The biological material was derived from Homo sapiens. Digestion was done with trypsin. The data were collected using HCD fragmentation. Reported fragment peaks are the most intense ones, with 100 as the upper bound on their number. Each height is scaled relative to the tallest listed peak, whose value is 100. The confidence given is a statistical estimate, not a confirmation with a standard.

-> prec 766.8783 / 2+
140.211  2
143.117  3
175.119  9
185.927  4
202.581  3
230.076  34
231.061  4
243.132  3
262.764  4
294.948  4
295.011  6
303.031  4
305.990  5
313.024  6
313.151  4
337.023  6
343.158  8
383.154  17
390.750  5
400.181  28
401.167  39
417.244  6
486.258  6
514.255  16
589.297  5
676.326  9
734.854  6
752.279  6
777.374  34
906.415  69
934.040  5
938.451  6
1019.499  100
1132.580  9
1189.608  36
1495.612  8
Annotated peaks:
1019.499 y9
906.415 y8
401.167 b4
1189.608 y11
777.374 y7
383.154 b4-18
514.255 b5
1132.580 y10
175.119 y1
676.326 y6
417.244 y3
486.258 a5
589.297 y5
231.061 b2
243.132 int(IE)
Possible identities:
1. DN[Deamidated]LGIIETSGDIER (90%)
2. DNLGIIETSGDIER at M+1 (10%)
A deamidated peptide is hard to tell from a heavier isotope of the unmodified one.
Chemical formula: C63H105N17O27; Precursor mass error: +3.6 ppm; Explained intensity: 70%; Backbone bonds with an ion: 10 of 13; Protein: Glycerol kinase 2 (GK2, Q14410); Residues: 334-347; Neutral mass: 1531.742 Da